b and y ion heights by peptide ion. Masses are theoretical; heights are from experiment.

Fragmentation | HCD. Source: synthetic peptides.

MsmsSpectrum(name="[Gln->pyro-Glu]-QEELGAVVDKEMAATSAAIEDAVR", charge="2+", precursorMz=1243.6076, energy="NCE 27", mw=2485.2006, peak_list=[(175.119, 0.54, "y1"), (274.187, 0.05, "y2"), (345.224, 0.62, "y3"), (370.124, 0.05, "b3"), (460.251, 0.19, "y4"), (483.209, 0.13, "b4"), (540.230, 0.56, "b5"), (589.294, 0.21, "y5"), (611.267, 1.00, "b6"), (702.378, 0.15, "y6"), (710.336, 0.66, "b7"), (773.415, 0.21, "y7"), (781.896, 0.55, "y15++"), (809.404, 0.18, "b8"), (839.409, 0.17, "y16++"), (844.452, 0.16, "y8"), (888.943, 0.22, "y17++"), (931.484, 0.25, "y9"), (938.478, 0.21, "y18++"), (973.996, 0.10, "y19++"), (1002.507, 0.27, "y20++"), (1032.532, 0.33, "y10"), (1059.049, 0.25, "y21++"), (1103.569, 0.39, "y11"), (1123.570, 0.13, "y22++"), (1174.606, 0.35, "y12"), (1181.568, 0.25, "b11"), (1305.647, 0.30, "y13"), (1312.609, 0.11, "b12"), (1383.646, 0.10, "b13"), (1434.689, 0.29, "y14"), (1454.683, 0.04, "b14"), (1562.784, 0.17, "y15"), (1677.811, 0.25, "y16"), (1776.880, 0.14, "y17"), (1875.948, 0.05, "y18"), (1897.921, 0.04, "b19")])

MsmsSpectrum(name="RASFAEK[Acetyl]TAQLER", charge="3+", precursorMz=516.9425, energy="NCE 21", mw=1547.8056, peak_list=[(175.119, 0.11, "y1"), (273.156, 0.05, "y4++"), (304.162, 0.16, "y2"), (308.674, 0.13, "y5++"), (359.198, 0.16, "y6++"), (416.719, 0.61, "b7++"), (417.246, 0.25, "y3"), (444.251, 0.33, "y7++"), (462.246, 0.16, "b4"), (467.243, 0.56, "b8++"), (502.762, 0.04, "b9++"), (508.772, 0.14, "y8++"), (533.283, 0.33, "b5"), (545.304, 0.58, "y4"), (566.791, 0.13, "b10++"), (616.341, 0.77, "y5"), (623.333, 0.08, "b11++"), (661.341, 0.08, "y11++"), (662.326, 0.34, "b6"), (717.389, 1.00, "y6"), (832.431, 0.27, "b7"), (887.495, 0.12, "y7"), (933.479, 0.13, "b8"), (1004.516, 0.04, "b9")])

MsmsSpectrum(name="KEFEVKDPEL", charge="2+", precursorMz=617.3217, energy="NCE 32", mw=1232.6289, peak_list=[(132.102, 0.12, "y1"), (258.145, 0.22, "b2"), (261.145, 0.09, "y2"), (358.197, 1.00, "y3"), (405.213, 0.14, "b3"), (438.727, 0.12, "b7++"), (473.224, 0.28, "y4"), (487.253, 0.17, "b8++"), (534.256, 0.21, "b4"), (551.774, 0.45, "b9++"), (601.319, 0.55, "y5"), (633.324, 0.40, "b5"), (700.388, 0.29, "y6"), (761.419, 0.21, "b6"), (829.430, 0.14, "y7"), (876.446, 0.55, "b7"), (973.499, 0.02, "b8"), (976.499, 0.36, "y8"), (1102.542, 0.07, "b9"), (1105.541, 0.16, "y9")])

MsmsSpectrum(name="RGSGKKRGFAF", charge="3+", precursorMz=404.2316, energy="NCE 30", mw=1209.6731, peak_list=[(166.086, 0.81, "y1"), (237.123, 0.10, "y2"), (301.162, 0.02, "b3"), (358.183, 0.12, "b4"), (363.208, 0.03, "y6++"), (385.741, 0.06, "b7++"), (414.252, 0.08, "b8++"), (427.256, 0.01, "y7++"), (486.278, 0.07, "b5"), (487.786, 0.36, "b9++"), (523.304, 1.00, "b10++"), (527.793, 0.02, "y10++"), (597.314, 0.06, "y5"), (725.409, 0.08, "y6")])

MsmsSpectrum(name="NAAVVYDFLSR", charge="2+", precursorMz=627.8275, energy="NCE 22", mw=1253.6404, peak_list=[(175.119, 0.01, "y1"), (186.087, 0.34, "b2"), (257.124, 0.63, "b3"), (262.151, 0.05, "y2"), (356.193, 0.52, "b4"), (375.235, 0.02, "y3"), (450.235, 0.02, "y7++"), (455.261, 0.16, "b5"), (499.769, 0.01, "y8++"), (522.303, 0.04, "y4"), (535.287, 0.02, "y9++"), (618.325, 0.03, "b6"), (637.330, 0.12, "y5"), (800.394, 0.54, "y6"), (899.462, 1.00, "y7"), (993.504, 0.01, "b9"), (998.531, 0.55, "y8"), (1069.568, 0.34, "y9")])

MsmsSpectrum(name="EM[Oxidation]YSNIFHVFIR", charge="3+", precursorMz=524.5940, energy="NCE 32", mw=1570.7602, peak_list=[(175.119, 0.25, "y1"), (277.085, 0.12, "b2"), (288.203, 0.09, "y2"), (336.203, 0.42, "y5++"), (409.737, 0.38, "y6++"), (435.271, 0.52, "y3"), (440.149, 0.01, "b3"), (466.279, 0.20, "y7++"), (523.301, 0.38, "y8++"), (534.340, 0.77, "y4"), (566.817, 1.00, "y9++"), (641.224, 0.01, "b5"), (648.348, 1.00, "y10++"), (671.399, 0.99, "y5"), (721.866, 0.02, "y11++"), (754.308, 0.01, "b6"), (818.467, 0.94, "y6"), (931.551, 0.14, "y7"), (1045.594, 0.10, "y8"), (1132.626, 0.05, "y9")])

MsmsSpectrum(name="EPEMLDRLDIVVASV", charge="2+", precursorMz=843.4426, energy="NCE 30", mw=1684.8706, peak_list=[(118.086, 0.17, "y1"), (205.118, 1.00, "y2"), (276.155, 0.34, "y3"), (375.224, 0.12, "y4"), (550.258, 0.41, "b9++"), (606.800, 0.71, "b10++"), (656.334, 0.62, "b11++"), (705.869, 0.14, "b12++"), (1099.509, 0.56, "b9"), (1212.593, 0.80, "b10"), (1311.661, 0.92, "b11"), (1410.730, 0.40, "b12"), (1481.767, 0.18, "b13")])

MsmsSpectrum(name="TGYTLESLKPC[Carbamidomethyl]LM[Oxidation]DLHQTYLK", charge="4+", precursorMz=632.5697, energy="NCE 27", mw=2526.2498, peak_list=[(147.113, 0.10, "y1"), (159.076, 0.34, "b2"), (260.197, 0.04, "y2"), (322.140, 0.23, "b3"), (395.216, 0.05, "y6++"), (423.187, 0.08, "b4"), (451.758, 0.25, "y7++"), (509.272, 0.02, "y8++"), (512.251, 0.04, "y12+++"), (524.308, 0.03, "y4"), (536.271, 0.04, "b5"), (554.950, 0.03, "y13+++"), (582.790, 0.02, "y9++"), (592.644, 0.03, "y14+++"), (621.655, 0.19, "y15+++"), (652.366, 0.06, "y5"), (664.669, 0.46, "y16+++"), (702.364, 0.64, "y17+++"), (719.347, 0.02, "y11++"), (736.046, 1.00, "y18+++"), (767.873, 0.44, "y12++"), (789.425, 0.10, "y6"), (790.401, 0.59, "y19+++"), (809.408, 0.39, "y20+++"), (831.921, 0.12, "y13++"), (865.430, 0.03, "b8"), (888.463, 0.07, "y14++"), (902.509, 0.02, "y7"), (931.979, 0.18, "y15++"), (993.525, 0.02, "b9"), (996.500, 0.25, "y16++"), (1017.536, 0.04, "y8"), (1053.042, 0.10, "y17++"), (1103.566, 0.04, "y18++"), (1164.572, 0.01, "y9"), (1534.739, 0.02, "y12")])